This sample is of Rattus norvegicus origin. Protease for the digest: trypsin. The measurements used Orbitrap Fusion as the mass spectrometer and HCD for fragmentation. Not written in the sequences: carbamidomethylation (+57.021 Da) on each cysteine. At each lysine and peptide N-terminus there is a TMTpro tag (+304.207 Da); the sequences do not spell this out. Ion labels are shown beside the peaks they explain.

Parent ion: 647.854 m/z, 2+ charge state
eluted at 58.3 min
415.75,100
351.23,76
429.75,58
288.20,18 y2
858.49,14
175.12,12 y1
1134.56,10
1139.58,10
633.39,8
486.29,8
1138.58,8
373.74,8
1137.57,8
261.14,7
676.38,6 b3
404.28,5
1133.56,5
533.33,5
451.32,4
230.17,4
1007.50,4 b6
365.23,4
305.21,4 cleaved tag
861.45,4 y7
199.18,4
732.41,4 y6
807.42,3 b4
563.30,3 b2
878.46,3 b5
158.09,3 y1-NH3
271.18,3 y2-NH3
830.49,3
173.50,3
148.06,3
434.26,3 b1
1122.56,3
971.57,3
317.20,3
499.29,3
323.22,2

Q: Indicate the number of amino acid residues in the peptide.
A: A total of 8 residues.

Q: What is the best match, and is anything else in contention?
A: EELMAELR
Confidence in the match: 99%

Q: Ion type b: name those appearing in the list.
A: b1, b2, b3, b4, b5 and b6.

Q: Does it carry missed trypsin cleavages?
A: The peptide contains none.

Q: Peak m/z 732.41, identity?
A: Identity of m/z 732.41: y6 - the last 6 residues (LMAELR), charge 1+.